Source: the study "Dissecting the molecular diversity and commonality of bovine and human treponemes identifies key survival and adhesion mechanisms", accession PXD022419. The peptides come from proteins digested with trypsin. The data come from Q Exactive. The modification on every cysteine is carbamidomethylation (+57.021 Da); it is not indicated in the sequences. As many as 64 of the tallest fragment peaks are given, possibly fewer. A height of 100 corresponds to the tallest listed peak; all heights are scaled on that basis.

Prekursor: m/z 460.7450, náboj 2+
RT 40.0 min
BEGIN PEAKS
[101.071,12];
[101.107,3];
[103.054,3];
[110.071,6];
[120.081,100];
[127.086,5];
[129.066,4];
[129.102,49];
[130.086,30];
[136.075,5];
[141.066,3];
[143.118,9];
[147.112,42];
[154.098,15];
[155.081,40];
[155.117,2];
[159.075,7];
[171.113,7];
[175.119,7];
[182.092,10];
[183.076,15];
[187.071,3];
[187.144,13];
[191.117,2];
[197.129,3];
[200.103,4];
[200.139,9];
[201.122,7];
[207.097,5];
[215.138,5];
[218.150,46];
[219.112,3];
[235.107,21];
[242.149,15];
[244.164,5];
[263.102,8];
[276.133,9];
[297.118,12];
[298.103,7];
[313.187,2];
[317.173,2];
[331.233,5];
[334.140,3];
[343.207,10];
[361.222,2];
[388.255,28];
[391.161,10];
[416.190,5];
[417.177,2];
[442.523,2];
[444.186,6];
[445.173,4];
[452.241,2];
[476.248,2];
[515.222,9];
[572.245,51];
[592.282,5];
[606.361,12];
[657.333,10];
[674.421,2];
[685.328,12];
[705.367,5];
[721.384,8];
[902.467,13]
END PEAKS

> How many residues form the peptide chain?
9 residues.

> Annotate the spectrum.
147.112 = y1; 218.150 = y2; 331.233 = y3; 388.255 = y4; 606.361 = y6; 721.384 = y7; 200.103 = b2; 129.102 = y1-18; 130.086 = y1-17; 200.139 = y2-18; 201.122 = y2-17; 182.092 = b2-18; 183.076 = b2-17; 297.118 = b3-18; 298.103 = b3-17; 444.186 = b4-18; 445.173 = b4-17; 515.222 = b5-18; 572.245 = b6-18; 685.328 = b7-18; 101.071 = a1; 129.066 = internal-AG; 143.118 = internal-GL-28; 159.075 = internal-AD-28; 171.113 = internal-GL; 187.071 = internal-AD; 191.117 = internal-FA-28; 219.112 = internal-FA; 235.107 = internal-DF-28; 242.149 = internal-AGL; 263.102 = internal-DF; 276.133 = internal-FAG; 313.187 = internal-AGLA; 334.140 = internal-ADF; 391.161 = internal-DFAG; 101.107 = Imm-K; 120.081 = Imm-F

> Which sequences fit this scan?
QADFAGLAK
Assignment confidence: 0.99

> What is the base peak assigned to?
m/z 120.081 is labelled Imm-F, which refers to the immonium ion of phenylalanine.

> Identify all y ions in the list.
y1, y2, y3, y4, y6 and y7.